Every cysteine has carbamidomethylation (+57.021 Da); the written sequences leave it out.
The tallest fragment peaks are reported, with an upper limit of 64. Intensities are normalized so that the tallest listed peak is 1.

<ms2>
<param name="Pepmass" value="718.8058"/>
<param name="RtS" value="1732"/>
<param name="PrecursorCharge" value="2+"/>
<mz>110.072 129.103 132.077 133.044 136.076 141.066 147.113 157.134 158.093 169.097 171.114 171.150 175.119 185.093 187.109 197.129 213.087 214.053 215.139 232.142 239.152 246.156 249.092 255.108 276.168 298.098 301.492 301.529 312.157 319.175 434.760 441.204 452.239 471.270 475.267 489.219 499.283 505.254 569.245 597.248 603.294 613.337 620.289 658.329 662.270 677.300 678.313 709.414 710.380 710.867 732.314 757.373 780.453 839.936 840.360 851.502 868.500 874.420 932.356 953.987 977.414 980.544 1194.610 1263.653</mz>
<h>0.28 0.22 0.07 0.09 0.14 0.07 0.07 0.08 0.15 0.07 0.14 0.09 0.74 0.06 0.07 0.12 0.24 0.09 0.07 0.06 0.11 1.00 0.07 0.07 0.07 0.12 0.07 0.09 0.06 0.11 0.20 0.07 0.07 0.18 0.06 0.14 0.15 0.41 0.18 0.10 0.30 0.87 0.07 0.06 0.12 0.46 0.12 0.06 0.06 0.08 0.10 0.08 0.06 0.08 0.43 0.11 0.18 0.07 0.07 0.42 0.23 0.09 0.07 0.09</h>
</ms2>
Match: IGECHYGDWSGR (prob. 99%)
Modifications: only the fixed ones
Calculated mass: 1435.5939 Da
Precursor error: +2.2 ppm
Cleavages seen: 10 of 11
Protein: MSMEG_4193 family putative phosphomutase (OGH68_07005, A0ABY6I2N2)
Species: Streptomyces peucetius
Neutral mass: 1435.597 Da
Stretches of unproven order: E3-C4
Marked peaks: 110.07 = imm(H), 133.04 = imm(C(cam)), 136.08 = imm(Y), 158.09 = y1-NH3+, 171.11 = b2+, 175.12 = y1+, 232.14 = y2+, 319.18 = y3+, 489.22 = y8++, 505.25 = y4+, 597.25 = b5+, 620.29 = y5+, 662.27 = y11++, 677.30 = y6+, 840.36 = y7+, 932.36 = b8+, 977.41 = y8+

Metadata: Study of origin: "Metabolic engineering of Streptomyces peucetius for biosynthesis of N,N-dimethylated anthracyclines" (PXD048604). The sample is from Streptomyces peucetius subsp. caesius. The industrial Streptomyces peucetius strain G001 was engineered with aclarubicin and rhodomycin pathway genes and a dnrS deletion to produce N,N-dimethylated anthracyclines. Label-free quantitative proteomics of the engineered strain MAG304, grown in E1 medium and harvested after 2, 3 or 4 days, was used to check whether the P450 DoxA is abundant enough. Protease used: trypsin. Tandem mass spectra were obtained on Q Exactive HF by means of HCD fragmentation.